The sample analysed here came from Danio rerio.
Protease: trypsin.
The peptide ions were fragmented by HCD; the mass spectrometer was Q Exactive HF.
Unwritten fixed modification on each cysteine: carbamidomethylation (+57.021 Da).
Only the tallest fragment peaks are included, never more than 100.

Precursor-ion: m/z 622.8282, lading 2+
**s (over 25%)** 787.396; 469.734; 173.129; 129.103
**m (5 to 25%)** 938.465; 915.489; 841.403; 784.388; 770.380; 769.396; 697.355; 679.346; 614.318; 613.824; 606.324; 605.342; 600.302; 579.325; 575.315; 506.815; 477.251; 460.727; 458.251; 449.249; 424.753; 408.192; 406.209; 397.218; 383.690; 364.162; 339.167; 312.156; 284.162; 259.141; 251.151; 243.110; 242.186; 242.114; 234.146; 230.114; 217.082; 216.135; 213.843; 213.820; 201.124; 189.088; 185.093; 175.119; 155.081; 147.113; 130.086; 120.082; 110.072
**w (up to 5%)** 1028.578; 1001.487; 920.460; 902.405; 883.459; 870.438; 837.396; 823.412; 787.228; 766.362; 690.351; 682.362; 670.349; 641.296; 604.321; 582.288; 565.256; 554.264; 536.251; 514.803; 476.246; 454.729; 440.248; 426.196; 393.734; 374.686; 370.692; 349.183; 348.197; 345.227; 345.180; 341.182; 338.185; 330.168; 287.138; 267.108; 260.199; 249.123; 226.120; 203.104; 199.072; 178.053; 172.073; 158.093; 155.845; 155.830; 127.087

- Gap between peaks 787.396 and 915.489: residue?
  Observed difference: 128.093. Matching residue: lysine (K). Residue mass: 128.095.

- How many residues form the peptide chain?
  Residue count: 11.

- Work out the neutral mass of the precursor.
  A neutral mass of 1243.642 Da follows from (m/z − 1.00728) × 2.

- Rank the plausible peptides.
  DTIKPDVNQSK (confidence 0.99)

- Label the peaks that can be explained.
  147.113: y1 +K, 234.146: y2 +S, 476.246: y4 +NQ, 575.315: y5 +V, 690.351: y6 +D, 787.396: y7 +P, 915.489: y8 +K, 458.251: y8^2, 1028.578: y9 +I, 217.082: b2 +DT, 330.168: b3 +I, 670.349: b6 +KPD, 883.459: b8 +VN, 129.103: y1-H2O, 130.086: y1-NH3, 216.135: y2-H2O, 345.180: y3-NH3, 770.380: y7-NH3, 449.249: y8-H2O^2, 199.072: b2-H2O, 312.156: b3-H2O, 440.248: b4-H2O, 189.088: a2, 613.824: precursor-H2O^2, 614.318: precursor-NH3^2, 341.182: internal KPD

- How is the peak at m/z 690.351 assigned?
  The peak at m/z 690.351 is assigned to y6, which represents the last 6 residues (DVNQSK), charge 1+.

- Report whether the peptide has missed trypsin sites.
  No missed cleavages.

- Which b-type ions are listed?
  b2, b3, b6 and b8.